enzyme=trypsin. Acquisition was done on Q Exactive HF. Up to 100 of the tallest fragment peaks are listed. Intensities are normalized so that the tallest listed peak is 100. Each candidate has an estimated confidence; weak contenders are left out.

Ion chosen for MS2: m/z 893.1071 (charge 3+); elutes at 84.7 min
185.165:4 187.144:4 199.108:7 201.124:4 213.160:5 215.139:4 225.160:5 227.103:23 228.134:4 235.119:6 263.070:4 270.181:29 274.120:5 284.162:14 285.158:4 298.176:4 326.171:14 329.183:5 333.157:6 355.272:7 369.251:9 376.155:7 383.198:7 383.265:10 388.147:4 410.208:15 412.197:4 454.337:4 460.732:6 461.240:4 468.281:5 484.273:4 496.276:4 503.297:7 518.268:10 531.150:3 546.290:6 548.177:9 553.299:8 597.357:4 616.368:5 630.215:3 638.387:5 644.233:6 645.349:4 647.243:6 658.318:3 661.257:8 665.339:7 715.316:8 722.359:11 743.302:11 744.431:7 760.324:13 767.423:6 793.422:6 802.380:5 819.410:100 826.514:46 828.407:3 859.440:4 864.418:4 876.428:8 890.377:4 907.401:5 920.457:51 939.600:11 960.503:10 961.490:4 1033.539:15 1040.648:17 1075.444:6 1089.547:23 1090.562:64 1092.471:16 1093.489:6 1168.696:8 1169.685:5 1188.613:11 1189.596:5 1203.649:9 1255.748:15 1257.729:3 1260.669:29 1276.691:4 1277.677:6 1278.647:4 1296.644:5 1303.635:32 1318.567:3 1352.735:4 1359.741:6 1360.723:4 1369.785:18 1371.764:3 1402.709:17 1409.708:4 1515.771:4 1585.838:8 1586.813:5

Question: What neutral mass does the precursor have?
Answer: First m/z − 1.00728, then × 3: 2676.299 Da.

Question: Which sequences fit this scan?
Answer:
1. IC[Carbamidomethyl]SDNAVFGQPEVGLGITPGFGGTQR (almost certain)

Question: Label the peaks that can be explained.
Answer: 187.144 -> internal-IT-CO, 199.108 -> internal-TP, 215.139 -> internal-IT, 227.103 -> internal-PE, 228.134 -> internal-GLG, 274.120 -> b2, 285.158 -> internal-NAV, 326.171 -> internal-PEV, 333.157 -> a3, 388.147 -> internal-SDNA, 410.208 -> y8^2, 460.732 -> y9^2, 461.240 -> y4, 496.276 -> internal-PEVGL, 518.268 -> y5, 553.299 -> internal-PEVGLG, 644.233 -> b6-NH3, 661.257 -> b6, 665.339 -> y6, 722.359 -> y7, 743.302 -> b7-NH3, 760.324 -> b7, 793.422 -> y16^2, 802.380 -> y8-NH3, 819.410 -> y8, 890.377 -> b8-NH3, 907.401 -> b8, 920.457 -> y9, 1033.539 -> y10, 1075.444 -> b10-NH3, 1090.562 -> y11, 1092.471 -> b10, 1203.649 -> y12, 1260.669 -> y13, 1318.567 -> b12, 1359.741 -> y14, 1585.838 -> y16
Probable co-eluting peptide: IGVLVDVETDVVNDAVK/2 at m/z 892.99, with 270.181 -> b3, 383.265 -> b4, 546.290 -> y5, 597.357 -> b6, 960.503 -> y9, 1089.547 -> y10, 1188.613 -> y11, 1303.635 -> y12, 1402.709 -> y13